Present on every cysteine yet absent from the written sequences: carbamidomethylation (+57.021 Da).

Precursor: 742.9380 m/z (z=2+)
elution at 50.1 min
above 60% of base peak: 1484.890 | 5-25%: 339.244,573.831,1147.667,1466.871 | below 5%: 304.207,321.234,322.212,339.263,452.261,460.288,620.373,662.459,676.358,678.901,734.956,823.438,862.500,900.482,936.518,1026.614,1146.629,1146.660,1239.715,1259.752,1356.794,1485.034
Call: KPIPLLFSEVDVK (confidence 0.99)
Molecular formula: C71H117N15O19
Monoisotopic mass: 1483.8650 Da
Precursor mass error: -2.4 ppm
Explained intensity: 77%
Cleavages seen: 8 of 12
Measured neutral mass: 1483.861 Da
Identified fragments: 460.288: y4, 676.358: y6, 823.438: y7, 936.518: y8, 1146.660: y10, 573.831: y10^2, 1259.752: y11, 1356.794: y12, 678.901: y12^2, 339.244: b3, 1239.715: b11, 321.234: b3-18, 322.212: b3-17, 1484.890: precursor

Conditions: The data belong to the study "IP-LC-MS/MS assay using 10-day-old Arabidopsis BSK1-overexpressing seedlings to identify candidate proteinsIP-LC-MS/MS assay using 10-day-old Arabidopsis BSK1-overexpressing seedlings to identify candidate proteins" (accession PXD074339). Material from Arabidopsis thaliana was analysed. Experimental condition: material: seedlings; time: 10 days; extract: anti-GFP immunoprecipitation. Peptides were produced with trypsin as the protease. Mass spectrometer: timsTOF Pro. Fragmentation method: CID.